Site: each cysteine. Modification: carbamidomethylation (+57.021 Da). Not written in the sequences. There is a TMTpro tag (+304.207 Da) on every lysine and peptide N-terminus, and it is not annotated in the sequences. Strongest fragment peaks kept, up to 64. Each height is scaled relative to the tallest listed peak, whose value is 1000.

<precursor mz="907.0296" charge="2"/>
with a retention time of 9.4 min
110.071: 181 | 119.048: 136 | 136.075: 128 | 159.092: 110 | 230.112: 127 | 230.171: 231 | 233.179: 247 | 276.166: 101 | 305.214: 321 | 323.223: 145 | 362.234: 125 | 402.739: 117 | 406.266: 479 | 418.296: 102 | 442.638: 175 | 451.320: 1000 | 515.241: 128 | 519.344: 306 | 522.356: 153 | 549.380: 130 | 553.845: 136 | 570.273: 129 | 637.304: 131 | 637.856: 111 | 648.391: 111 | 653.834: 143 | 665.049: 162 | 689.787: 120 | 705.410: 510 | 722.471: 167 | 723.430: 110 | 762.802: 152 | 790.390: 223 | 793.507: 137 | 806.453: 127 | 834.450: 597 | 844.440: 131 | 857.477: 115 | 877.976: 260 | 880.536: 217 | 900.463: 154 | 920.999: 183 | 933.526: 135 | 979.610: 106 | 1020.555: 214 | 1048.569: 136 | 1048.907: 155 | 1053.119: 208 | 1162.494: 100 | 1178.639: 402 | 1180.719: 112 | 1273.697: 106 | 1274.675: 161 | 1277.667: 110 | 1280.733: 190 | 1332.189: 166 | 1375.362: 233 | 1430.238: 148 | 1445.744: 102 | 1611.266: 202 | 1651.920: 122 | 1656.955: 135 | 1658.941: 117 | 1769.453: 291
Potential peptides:
* TLADEVSASLAK [confident]
Mods: only the fixed ones
Chemical formula: C67[13C]14H139N15[15N]4O26
Monoisotopic mass: 1812.0490 Da
Matched intensity: 42%
Bond coverage: 10 of 11
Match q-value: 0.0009
Protein: Microtubule-associated protein tau (MAPT, P10636)
Residues: 744-755
Taxon: Homo sapiens
Peptide ends: one end was not made by the enzyme
Ion assignments: 305.214 whole tag, 406.266 b(1), 451.320 y(1), 519.344 b(2), 522.356 y(2), 705.410 b(4), 722.471 y(4), 793.507 y(5), 806.453 a(5), 834.450 b(5), 880.536 y(6), 933.526 b(6), 979.610 y(7), 1020.555 b(7), 1178.639 b(9), 1273.697 b(10)-H2O, 1277.667 y(10)-NH3

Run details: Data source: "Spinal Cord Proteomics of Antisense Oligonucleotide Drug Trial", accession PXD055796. Source organism: Homo sapiens. Experimental condition: run type: fraction series; material: spinal cord tissue; extract: high-pH reversed-phase peptide fraction; fraction: 86. Protease for the digest: trypsin. The peptide ions were fragmented by HCD; the mass spectrometer was Orbitrap Astral.